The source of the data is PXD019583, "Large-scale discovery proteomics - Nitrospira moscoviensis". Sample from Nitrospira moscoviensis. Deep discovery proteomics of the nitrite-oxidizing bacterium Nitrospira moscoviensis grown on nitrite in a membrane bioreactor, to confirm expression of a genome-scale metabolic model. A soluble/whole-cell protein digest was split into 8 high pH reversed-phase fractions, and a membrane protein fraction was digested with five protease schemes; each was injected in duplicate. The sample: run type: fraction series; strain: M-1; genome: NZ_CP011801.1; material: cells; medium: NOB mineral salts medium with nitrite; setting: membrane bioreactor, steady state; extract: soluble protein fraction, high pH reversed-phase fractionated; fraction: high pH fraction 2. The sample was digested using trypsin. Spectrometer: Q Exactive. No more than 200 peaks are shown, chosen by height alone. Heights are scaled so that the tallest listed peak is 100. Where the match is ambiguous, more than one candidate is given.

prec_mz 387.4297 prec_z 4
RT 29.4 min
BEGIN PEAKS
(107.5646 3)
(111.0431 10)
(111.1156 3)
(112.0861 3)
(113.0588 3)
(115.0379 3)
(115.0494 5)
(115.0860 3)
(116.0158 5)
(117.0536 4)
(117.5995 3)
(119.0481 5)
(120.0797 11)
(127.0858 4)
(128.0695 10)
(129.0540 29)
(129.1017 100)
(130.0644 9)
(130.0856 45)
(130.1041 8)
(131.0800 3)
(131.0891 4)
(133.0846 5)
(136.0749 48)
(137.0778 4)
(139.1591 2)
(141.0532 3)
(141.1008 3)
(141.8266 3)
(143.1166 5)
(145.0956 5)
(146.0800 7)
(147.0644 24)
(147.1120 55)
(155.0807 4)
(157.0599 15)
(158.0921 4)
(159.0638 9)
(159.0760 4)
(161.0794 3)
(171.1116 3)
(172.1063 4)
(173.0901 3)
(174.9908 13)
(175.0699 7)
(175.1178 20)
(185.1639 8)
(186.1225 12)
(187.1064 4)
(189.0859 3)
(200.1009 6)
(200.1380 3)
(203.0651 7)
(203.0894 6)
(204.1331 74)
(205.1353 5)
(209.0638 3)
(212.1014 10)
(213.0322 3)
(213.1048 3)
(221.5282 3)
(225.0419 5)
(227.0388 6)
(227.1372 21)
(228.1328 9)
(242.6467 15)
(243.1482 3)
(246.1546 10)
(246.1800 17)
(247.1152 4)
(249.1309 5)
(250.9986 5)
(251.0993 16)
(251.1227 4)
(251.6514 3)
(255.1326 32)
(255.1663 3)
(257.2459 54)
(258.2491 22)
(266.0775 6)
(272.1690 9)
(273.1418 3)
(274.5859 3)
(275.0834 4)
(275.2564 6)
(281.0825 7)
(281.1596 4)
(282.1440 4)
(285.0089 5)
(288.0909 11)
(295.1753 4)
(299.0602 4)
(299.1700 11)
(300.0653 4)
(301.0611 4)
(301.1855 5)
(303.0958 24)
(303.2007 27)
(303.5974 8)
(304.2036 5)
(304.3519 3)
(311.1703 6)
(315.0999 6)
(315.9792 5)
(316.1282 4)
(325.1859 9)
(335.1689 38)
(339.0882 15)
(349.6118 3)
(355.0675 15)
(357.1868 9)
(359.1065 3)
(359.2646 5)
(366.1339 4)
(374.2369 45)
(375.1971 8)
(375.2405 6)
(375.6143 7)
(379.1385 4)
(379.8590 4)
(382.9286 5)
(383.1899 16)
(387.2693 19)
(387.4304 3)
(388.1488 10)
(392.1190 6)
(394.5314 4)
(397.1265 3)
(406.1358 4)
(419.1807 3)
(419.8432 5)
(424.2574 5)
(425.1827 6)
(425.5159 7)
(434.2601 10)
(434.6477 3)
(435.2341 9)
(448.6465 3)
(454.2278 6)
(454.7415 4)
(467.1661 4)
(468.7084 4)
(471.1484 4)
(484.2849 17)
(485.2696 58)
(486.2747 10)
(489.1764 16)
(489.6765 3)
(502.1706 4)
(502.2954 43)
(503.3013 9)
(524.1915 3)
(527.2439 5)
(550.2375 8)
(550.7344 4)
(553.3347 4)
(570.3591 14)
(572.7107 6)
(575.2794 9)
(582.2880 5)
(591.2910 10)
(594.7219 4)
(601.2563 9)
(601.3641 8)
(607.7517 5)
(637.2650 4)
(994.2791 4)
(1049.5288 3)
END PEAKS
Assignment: SDYGTDTAKPNLVK, carrying a calcium ion in place of two protons (+37.947 Da) at an undetermined site
Probability correct: 40%
Competing matches: anything else, probability 60%
Neutral mass: 1545.690 Da
Peak assignments: 129.1017 -> y1-H2O+, 147.1120 -> y1+, 136.0749 -> Y immonium, 130.0856 -> y1-NH3+, 246.1800 -> y2+, 489.1764 -> b9++, 570.3591 -> y5+, 591.2910 -> y11++, 130.1041 -> y1-H2O+ M+1, 203.0651 -> b2+, 175.0699 -> a2+, 359.2646 -> y3+, 582.2880 -> y11-H2O++, 382.9286 -> parent-H2O++++, 594.7219 -> b11++, 394.5314 -> y11+++, 137.0778 -> Y immonium M+1, 131.0891 -> y1-NH3+ M+1, 553.3347 -> y5-NH3+, 489.6765 -> b9++ M+1, 387.4304 -> parent++++, 524.1915 -> b5+